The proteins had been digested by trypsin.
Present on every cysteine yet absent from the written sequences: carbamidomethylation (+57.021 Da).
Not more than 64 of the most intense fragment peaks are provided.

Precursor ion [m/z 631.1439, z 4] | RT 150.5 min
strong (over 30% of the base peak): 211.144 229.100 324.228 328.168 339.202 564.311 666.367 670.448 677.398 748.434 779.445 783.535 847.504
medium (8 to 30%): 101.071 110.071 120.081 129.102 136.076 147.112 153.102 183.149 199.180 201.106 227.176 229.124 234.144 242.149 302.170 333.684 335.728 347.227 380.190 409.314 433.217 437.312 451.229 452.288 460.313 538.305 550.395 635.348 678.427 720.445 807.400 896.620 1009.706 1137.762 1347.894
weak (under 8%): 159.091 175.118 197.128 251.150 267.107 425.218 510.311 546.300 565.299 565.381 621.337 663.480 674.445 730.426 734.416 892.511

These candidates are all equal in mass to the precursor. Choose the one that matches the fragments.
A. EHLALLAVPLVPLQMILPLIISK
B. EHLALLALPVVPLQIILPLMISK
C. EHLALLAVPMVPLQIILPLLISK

C fits best.

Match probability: 98%
Peak labels: 101.07 (imm(Q)), 110.07 (imm(H)), 129.10 (y1-H2O), 147.11 (y1), 183.15 (internal PL-CO), 197.13 (internal VP), 199.18 (internal LL-CO), 201.11 (internal PM-CO), 211.14 (internal PL), 227.18 (internal LL), 229.10 (internal PM), 234.14 (y2), 242.15 (internal LQ), 251.15 (internal HL), 267.11 (b2), 324.23 (internal ILP), 328.17 (internal VPM), 335.73 (y6^2), 339.20 (b6^2), 347.23 (y3), 380.19 (b3), 425.22 (internal PMVP), 433.22 (b4-H2O), 437.31 (internal IILP), 451.23 (b4), 452.29 (internal PLQI), 460.31 (y4), 538.31 (b10^2), 546.30 (b5-H2O), 564.31 (b5), 666.37 (internal PMVPLQ), 670.45 (y6), 674.45 (y12^2), 677.40 (b6), 720.45 (a7), 730.43 (b7-H2O), 748.43 (b7), 783.54 (y7), 847.50 (b8), 896.62 (y8), 1009.71 (y9), 1137.76 (y10), 1347.89 (y12)